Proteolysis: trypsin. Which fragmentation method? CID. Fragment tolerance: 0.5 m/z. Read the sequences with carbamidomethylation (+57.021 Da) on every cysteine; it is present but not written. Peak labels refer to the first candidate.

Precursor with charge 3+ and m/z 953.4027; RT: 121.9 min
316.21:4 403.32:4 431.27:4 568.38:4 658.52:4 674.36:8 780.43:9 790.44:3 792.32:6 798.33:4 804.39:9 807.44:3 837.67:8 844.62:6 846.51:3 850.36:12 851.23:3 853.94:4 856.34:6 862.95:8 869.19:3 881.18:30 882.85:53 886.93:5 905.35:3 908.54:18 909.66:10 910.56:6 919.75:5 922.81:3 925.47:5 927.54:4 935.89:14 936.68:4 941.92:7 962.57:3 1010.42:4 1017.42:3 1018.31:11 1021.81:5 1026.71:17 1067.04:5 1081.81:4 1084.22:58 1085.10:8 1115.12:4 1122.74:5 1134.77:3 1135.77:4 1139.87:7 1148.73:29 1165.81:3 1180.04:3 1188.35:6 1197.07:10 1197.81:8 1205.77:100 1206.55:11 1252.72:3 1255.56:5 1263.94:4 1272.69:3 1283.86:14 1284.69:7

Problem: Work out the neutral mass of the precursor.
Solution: Neutral mass = 3 × (m/z − 1.00728) = 2857.186 Da.

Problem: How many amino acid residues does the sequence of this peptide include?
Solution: 23 amino acid residues.

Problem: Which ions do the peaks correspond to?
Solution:
| m/z | ion |
|---|---|
| 316.21 | y2 +MR[Label:13C(6)15N(4)] |
| 568.38 | y4 +HD |
| 780.43 | y6 +LV |
| 908.54 | y7 +Q |
| 881.18 | y14++ |
| 962.57 | y15++ +Y |
| 1026.71 | y16++ +Q |
| 1084.22 | y17++ +D |
| 1148.73 | y18++ +E |
| 1205.77 | y19++ +N |
| 804.39 | y19+++ |
| 1283.86 | y21++ +GV |
| 807.44 | b7 |
| 674.36 | b6-H2O |
| 850.36 | y21-H2O+++ or y21-NH3+++ |
| 909.66 | y7 iso1 |

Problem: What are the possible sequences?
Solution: EYGVNEDQYSNEDEMFQLVHDMR[Label:13C(6)15N(4)] (99%)

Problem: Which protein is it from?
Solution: Fructose-bisphosphate aldolase class 1 (fda, A6QK93), residues 32 to 54.

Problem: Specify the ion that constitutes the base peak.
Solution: That's y19++ at m/z 1205.77, in other words the last 19 residues (NEDQYSNEDEMFQLVHDMR), charge 2+.

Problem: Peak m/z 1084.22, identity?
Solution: Identity of m/z 1084.22: y17++ - the last 17 residues (DQYSNEDEMFQLVHDMR), charge 2+.